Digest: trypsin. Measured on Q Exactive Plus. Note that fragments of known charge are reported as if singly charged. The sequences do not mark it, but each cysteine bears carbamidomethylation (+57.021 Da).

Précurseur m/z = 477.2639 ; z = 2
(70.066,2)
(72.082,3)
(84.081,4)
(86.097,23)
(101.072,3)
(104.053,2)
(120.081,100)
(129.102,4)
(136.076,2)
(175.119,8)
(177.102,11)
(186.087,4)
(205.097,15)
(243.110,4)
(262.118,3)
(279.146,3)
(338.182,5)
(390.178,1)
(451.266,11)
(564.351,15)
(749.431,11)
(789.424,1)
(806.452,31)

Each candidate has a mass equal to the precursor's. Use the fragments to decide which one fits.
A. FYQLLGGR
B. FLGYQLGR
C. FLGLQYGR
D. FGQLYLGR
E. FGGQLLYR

Answer: E
Series b and y, matched ions: 2 for A, 2 for B, 2 for C, 4 for D and 9 for E.

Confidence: near certain
Explained peaks:
86.097 imm L/I
101.072 imm Q
120.081 imm F
136.076 imm Y
175.119 y1
177.102 a2
186.087 int(GQ)
205.097 b2
243.110 int(GGQ)
262.118 b3
338.182 y2
390.178 b4
451.266 y3
564.351 y4
749.431 y6
789.424 y7-NH3
806.452 y7